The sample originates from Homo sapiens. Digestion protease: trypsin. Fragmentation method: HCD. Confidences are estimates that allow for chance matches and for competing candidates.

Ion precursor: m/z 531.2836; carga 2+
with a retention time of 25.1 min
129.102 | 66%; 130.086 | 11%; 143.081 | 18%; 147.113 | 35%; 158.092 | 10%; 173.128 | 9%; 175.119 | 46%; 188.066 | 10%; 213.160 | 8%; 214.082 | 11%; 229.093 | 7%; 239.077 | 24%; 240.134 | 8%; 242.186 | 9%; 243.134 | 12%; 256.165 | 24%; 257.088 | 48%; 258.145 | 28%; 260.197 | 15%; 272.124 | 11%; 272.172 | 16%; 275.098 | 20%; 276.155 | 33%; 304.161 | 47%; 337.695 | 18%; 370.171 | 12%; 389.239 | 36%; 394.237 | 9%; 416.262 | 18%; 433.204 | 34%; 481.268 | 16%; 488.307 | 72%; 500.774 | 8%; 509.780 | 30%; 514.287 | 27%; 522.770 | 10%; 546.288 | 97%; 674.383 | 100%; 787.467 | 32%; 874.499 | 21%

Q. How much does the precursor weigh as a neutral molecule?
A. That works out to 1060.553 Da: (m/z − 1.00728) × 2.

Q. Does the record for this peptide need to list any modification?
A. Yes, record carbamylation on the N-terminus.

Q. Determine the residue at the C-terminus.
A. Arginine, written R.

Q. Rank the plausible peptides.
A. (carb)-GSSLKIEER
Probability: 99%

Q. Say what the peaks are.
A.
158.09,y1-NH3
175.12,y1
188.07,b2
242.19,int. LK
243.13,int. IE
257.09,b3-H2O
275.10,b3
304.16,y2
337.70,y5++
370.17,b4-H2O
394.24,y6++
433.20,y3
481.27,y8++
522.77,precursor-NH3++
546.29,y4
674.38,y5
787.47,y6
874.50,y7

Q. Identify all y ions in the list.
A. y1, y2, y3, y4, y5, y6, y7 and y8.

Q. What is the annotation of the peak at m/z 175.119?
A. The annotation at m/z 175.119 is y1, which stands for the last residue (R), charge 1+.